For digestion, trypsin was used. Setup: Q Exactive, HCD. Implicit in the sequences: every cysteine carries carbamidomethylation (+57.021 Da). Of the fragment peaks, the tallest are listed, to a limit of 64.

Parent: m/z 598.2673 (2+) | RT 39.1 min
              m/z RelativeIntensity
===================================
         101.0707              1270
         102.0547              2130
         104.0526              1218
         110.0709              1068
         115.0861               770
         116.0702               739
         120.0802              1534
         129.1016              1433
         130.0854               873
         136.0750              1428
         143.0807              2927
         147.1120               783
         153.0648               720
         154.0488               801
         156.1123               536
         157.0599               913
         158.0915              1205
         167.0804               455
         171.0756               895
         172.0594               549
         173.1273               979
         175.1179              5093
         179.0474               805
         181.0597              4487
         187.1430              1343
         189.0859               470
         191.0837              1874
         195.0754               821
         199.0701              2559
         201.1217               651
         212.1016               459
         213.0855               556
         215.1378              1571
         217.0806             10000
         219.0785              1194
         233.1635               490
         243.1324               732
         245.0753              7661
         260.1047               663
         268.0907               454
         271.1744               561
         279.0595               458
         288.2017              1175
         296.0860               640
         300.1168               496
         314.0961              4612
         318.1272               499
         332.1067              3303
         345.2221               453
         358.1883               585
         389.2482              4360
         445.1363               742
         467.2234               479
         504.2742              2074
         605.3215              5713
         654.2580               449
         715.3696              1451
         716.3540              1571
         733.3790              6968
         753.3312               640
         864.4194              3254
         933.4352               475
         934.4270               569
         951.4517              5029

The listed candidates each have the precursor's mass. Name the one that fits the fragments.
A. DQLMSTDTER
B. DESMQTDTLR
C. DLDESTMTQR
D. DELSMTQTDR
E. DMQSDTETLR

Answer: B

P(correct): 0.99
Peak labels: y1 = 175.1179, y2 = 288.2017, y3 = 389.2482, y4 = 504.2742, y5 = 605.3215, y6 = 733.3790, y7 = 864.4194, y8 = 951.4517, b2 = 245.0753, b3 = 332.1067, y1-NH3 = 158.0915, y2-NH3 = 271.1744, y6-H2O = 715.3696, y6-NH3 = 716.3540, y6-H2O^2 = 358.1883, y8-H2O = 933.4352, y8-NH3 = 934.4270, y8-H2O^2 = 467.2234, b3-H2O = 314.0961, b4-H2O = 445.1363, a2 = 217.0806, int. TL-CO = 187.1430, int. SM-CO = 191.0837, int. TL = 215.1378, int. SM = 219.0785, int. MQ = 260.1047, int. TDT-H2O = 300.1168, int. TDT = 318.1272, imm(Q) = 101.0707, imm(E) = 102.0547, imm(M) = 104.0526